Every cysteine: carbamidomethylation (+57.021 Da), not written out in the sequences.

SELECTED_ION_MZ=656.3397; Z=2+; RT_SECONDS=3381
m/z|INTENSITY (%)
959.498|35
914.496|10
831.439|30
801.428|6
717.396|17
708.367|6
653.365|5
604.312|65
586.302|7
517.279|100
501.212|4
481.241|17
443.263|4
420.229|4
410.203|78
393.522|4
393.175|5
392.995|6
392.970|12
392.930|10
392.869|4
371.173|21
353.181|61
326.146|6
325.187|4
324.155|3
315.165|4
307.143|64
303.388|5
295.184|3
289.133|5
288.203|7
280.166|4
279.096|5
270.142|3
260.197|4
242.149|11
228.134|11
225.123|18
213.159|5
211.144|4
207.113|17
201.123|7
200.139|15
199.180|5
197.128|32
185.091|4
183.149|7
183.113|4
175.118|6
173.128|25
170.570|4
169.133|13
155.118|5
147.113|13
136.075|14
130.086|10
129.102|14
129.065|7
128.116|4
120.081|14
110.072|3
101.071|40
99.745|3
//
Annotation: y1 = 147.113; y2 = 307.143; y3 = 420.229; y4 = 517.279; y5 = 604.312; y6 = 717.396; y7 = 831.439; y9 = 959.498; b2 = 225.123; b3 = 353.181; b4 = 410.203; b5 = 481.241; b7 = 708.367; y1-H2O = 129.102; y1-NH3 = 130.086; y2-H2O = 289.133; y5-H2O = 586.302; b2-H2O = 207.113; b4-NH3 = 393.175; a2 = 197.128; a3 = 325.187; int(GA) = 129.065; int(IS-CO) = 173.128; int(IS-H2O) = 183.113; int(PI-CO) = 183.149; int(SP) = 185.091; int(NI-CO) = 200.139; int(IS) = 201.123; int(PI) = 211.144; int(NI) = 228.134; int(LQ) = 242.149; int(NIS) = 315.165; int(PIC) = 371.173; imm(Q) = 101.071
Leading candidate: [-17.0265]-QLQGANISPICK (confidence 0.99)
Elemental formula: C56H94N16O18S
Calculated monoisotopic mass: 1310.6653 Da
Bonds covered: 10 of 11
Neutral mass: 1310.665 Da
Order not fixed by the main ion series: Q1-L2

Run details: Species: Schistosoma mansoni. The sample: material: esophageal fragment of adult worm; time: adult, 45 days after mouse infection. Enzyme used for proteolysis: trypsin. Instrument used: Q Exactive HF.